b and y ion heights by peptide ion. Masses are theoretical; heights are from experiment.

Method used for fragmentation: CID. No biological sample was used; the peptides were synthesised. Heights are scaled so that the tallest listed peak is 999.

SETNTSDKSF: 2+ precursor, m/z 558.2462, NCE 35
166.086 [250] y1; 217.082 [535] b2; 253.118 [535] y2;
318.130 [143] b3; 381.213 [178] y3; 432.173 [214] b4;
450.209 [392] y8(2+); 475.707 [500] b9(2+); 496.240 [250] y4;
533.220 [285] b5; 583.272 [678] y5; 620.252 [36] b6;
684.320 [392] y6; 735.279 [178] b7; 798.363 [321] y7;
863.374 [571] b8; 899.411 [999] y8; 950.406 [999] b9

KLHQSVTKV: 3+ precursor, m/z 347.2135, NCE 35
118.086 [105] y1; 242.186 [105] b2; 246.181 [315] y2;
254.156 [158] b4(2+); 297.672 [210] b5(2+); 331.198 [421] y6(2+);
379.245 [368] b3; 399.727 [158] y7(2+); 446.297 [210] y4;
456.269 [473] y8(2+); 461.777 [999] b8(2+); 533.329 [263] y5

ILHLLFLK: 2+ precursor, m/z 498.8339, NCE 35
227.175 [50] b2; 364.234 [130] b3; 385.750 [999] y6(2+);
407.265 [40] y3; 442.292 [160] y7(2+); 477.318 [50] b4;
520.349 [50] y4; 590.402 [30] b5; 633.433 [130] y5;
737.471 [30] b6; 770.492 [260] y6; 850.555 [50] b7;
883.576 [10] y7

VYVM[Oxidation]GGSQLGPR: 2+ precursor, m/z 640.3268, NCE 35
263.139 [180] b2; 272.172 [60] y2; 329.193 [210] y3;
362.207 [100] b3; 442.277 [100] y4; 459.727 [60] y9(2+);
509.243 [999] b4; 566.264 [40] b5; 570.336 [60] y5;
590.793 [150] y11(2+); 623.286 [60] b6; 657.368 [70] y6;
710.318 [30] b7; 714.389 [110] y7; 771.411 [470] y8;
838.376 [70] b8; 918.446 [420] y9; 951.460 [170] b9;
1008.482 [80] b10; 1017.515 [200] y10

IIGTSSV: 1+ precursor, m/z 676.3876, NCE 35
205.118 [78] y2; 227.175 [182] b2; 284.197 [65] b3;
292.150 [130] y3; 385.245 [739] b4; 393.198 [169] y4;
450.219 [999] y5; 472.277 [843] b5; 559.309 [558] b6;
563.304 [234] y6

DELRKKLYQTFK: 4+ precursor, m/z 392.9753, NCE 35
147.113 [157] y1; 198.118 [39] y3(2+); 245.077 [235] b2;
294.181 [176] y2; 295.184 [39] b7(3+); 343.679 [39] y5(2+);
349.538 [157] b8(3+); 358.161 [118] b3; 395.229 [59] y3;
400.221 [20] y6(2+); 404.580 [157] y9(3+); 425.907 [78] b10(3+);
442.272 [999] b7(2+); 464.269 [59] y7(2+); 474.930 [509] b11(3+);
485.289 [431] y11(3+); 514.262 [39] b4; 523.287 [176] y4;
528.316 [59] y8(2+); 587.833 [157] b9(2+); 638.356 [196] b10(2+);
642.357 [20] b5; 686.351 [20] y5

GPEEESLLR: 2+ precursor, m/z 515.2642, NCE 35
155.081 [130] b2; 175.119 [180] y1; 284.124 [310] b3;
288.203 [360] y2; 401.287 [300] y3; 413.167 [280] b4;
438.227 [10] y7(2+); 486.753 [260] y8(2+); 488.319 [809] y4;
542.209 [230] b5; 617.362 [799] y5; 629.241 [100] b6;
742.325 [130] b7; 746.404 [999] y6; 855.409 [150] b8;
875.447 [490] y7

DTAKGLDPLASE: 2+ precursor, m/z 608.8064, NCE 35
217.082 [50] b2; 235.092 [400] y2; 288.119 [50] b3;
306.130 [100] y3; 399.703 [20] b8(2+); 416.214 [50] b4;
456.245 [60] b9(2+); 491.764 [340] b10(2+); 500.769 [50] y10(2+);
516.266 [689] y5; 535.280 [569] b11(2+); 551.293 [20] y11(2+);
586.320 [509] b6; 631.293 [430] y6; 701.346 [789] b7;
744.377 [20] y7; 798.399 [20] b8; 801.399 [130] y8;
911.483 [330] b9; 929.494 [50] y9; 982.520 [999] b10;
1000.531 [60] y10; 1069.552 [190] b11

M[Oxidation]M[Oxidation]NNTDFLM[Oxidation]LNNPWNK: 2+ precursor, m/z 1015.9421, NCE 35
295.078 [20] b2; 409.121 [39] b3; 447.235 [78] y3;
523.164 [78] b4; 544.288 [999] y4; 624.212 [98] b5;
658.331 [509] y5; 704.340 [39] y11(2+); 739.239 [333] b6;
754.864 [20] y12(2+); 772.374 [607] y6; 811.885 [39] y13(2+);
868.907 [196] y14(2+); 885.458 [705] y7; 886.307 [255] b7;
999.391 [294] b8; 1032.493 [685] y8; 1145.577 [509] y9;
1146.426 [333] b9; 1259.510 [196] b10; 1292.646 [744] y10;
1373.553 [333] b11; 1407.673 [431] y11; 1487.596 [725] b12;
1508.720 [235] y12; 1584.649 [20] b13; 1622.763 [176] y13;
1736.806 [215] y14; 1770.728 [78] b14; 1884.771 [39] b15

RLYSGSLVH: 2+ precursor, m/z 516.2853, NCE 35
156.077 [230] y1; 255.145 [70] y2; 368.229 [10] y3;
433.256 [10] b3; 664.341 [50] b6; 777.425 [230] b7;
875.462 [20] y8; 876.494 [999] b8

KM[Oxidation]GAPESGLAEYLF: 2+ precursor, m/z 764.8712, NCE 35
276.138 [20] b2; 279.170 [50] y2; 404.196 [250] b4;
442.234 [50] y3; 501.249 [10] b5; 544.258 [60] b11(2+);
571.276 [50] y4; 625.790 [400] b12(2+); 630.292 [110] b6;
642.313 [50] y5; 682.332 [999] b13(2+); 717.324 [90] b7;
755.397 [130] y6; 774.345 [20] b8; 812.419 [30] y7;
887.429 [160] b9; 899.451 [50] y8; 958.466 [120] b10;
1028.494 [10] y9; 1087.509 [250] b11; 1125.546 [250] y10;
1250.572 [210] b12; 1253.605 [20] y12; 1363.656 [20] b13

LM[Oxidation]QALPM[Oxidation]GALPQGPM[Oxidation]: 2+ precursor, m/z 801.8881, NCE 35
263.106 [10] y2; 320.127 [40] y3; 389.185 [20] b3;
460.222 [70] b4; 545.239 [779] y5; 573.307 [539] b5;
658.323 [280] y6; 670.359 [40] b6; 729.360 [60] y7;
786.381 [60] y8; 817.395 [30] b7; 874.416 [10] b8;
933.417 [10] y9; 945.453 [290] b9; 1030.470 [999] y10;
1058.537 [779] b10; 1143.554 [70] y11; 1155.590 [10] b11;
1214.591 [20] y12; 1283.649 [60] b12; 1340.670 [20] b13

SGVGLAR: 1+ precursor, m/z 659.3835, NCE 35
244.129 [143] b3; 246.156 [157] y2; 301.151 [542] b4;
359.240 [128] y3; 414.235 [999] b5; 416.262 [257] y4;
485.272 [671] b6; 515.330 [357] y5; 572.352 [200] y6

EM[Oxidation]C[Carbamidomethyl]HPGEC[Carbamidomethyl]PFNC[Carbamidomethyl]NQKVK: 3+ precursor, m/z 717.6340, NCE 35
246.181 [18] y2; 437.116 [36] b3; 445.729 [36] y7(2+);
557.691 [54] b9(2+); 567.790 [143] y9(2+); 574.175 [54] b4;
616.378 [36] y5; 631.225 [54] b10(2+); 647.805 [214] y10(2+);
688.247 [36] b11(2+); 712.326 [999] y11(2+); 740.837 [36] y12(2+);
776.408 [107] y6; 789.364 [892] y13(2+); 857.292 [89] b7;
889.313 [36] b14(2+); 890.451 [161] y7; 937.908 [161] y15(2+);
953.360 [36] b15(2+); 1002.895 [71] b16(2+); 1017.322 [54] b8;
1037.520 [54] y8; 1134.572 [71] y9